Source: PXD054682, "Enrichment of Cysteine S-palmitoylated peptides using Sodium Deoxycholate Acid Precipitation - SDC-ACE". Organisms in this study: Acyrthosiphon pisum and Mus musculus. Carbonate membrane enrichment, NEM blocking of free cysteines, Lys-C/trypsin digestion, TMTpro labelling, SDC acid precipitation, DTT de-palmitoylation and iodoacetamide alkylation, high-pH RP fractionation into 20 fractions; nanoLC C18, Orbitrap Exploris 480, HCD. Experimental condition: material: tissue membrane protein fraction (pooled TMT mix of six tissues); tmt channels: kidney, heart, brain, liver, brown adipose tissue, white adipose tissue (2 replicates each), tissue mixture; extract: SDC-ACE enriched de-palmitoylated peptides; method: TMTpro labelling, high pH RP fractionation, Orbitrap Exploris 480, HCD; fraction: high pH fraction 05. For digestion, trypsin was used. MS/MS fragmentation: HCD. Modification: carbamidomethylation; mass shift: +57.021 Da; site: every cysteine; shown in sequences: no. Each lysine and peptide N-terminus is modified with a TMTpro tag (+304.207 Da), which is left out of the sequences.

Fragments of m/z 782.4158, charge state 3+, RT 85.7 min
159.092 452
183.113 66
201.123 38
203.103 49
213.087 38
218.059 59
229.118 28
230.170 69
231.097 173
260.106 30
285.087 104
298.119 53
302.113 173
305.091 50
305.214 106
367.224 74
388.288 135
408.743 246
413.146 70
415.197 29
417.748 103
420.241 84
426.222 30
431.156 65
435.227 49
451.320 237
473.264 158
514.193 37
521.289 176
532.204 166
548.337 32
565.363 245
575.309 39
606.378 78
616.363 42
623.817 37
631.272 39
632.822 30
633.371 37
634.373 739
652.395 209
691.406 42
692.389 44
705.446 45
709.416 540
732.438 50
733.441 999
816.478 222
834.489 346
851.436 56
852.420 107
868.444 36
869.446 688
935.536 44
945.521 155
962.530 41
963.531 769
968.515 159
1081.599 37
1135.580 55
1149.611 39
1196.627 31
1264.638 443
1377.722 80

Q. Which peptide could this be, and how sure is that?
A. DTIVTEWDLVCGSNK
Conf.: high, 99%

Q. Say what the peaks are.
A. y1 (451.320); y2 (565.363); y3 (652.395); y4 (709.416); y5 (869.446); y5++ (435.227); y6 (968.515); y7 (1081.599); y8 (1196.627); b1 (420.241); b2 (521.289); b3 (634.373); b4 (733.441); b5 (834.489); b6 (963.531); b7 (1149.611); b8 (1264.638); b9 (1377.722); y2-NH3 (548.337); y4-H2O (691.406); y4-NH3 (692.389); y5-H2O (851.436); y5-NH3 (852.420); y5-H2O++ (426.222); b3-H2O (616.363); b5-H2O (816.478); b6-H2O (945.521); a3 (606.378); a4 (705.446); a6 (935.536); internal VT-H2O (183.113); internal VT (201.123); internal TE-CO (203.103); internal TE-H2O (213.087); internal CG (218.059); internal DL (229.118); internal TE (231.097); internal VC (260.106); internal WD (302.113); internal CGS (305.091); internal EWD-H2O (413.146); internal WDL (415.197); internal EWD (431.156); internal TEWD (532.204); imm(W) (159.092); whole tag (305.214)

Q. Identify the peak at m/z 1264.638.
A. That's b8 at m/z 1264.638, in other words the first 8 residues (DTIVTEWD), charge 1+.

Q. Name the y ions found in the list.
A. y1, y2, y3, y4, y5, y6, y7 and y8.

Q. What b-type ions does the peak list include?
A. b1, b2, b3, b4, b5, b6, b7, b8 and b9.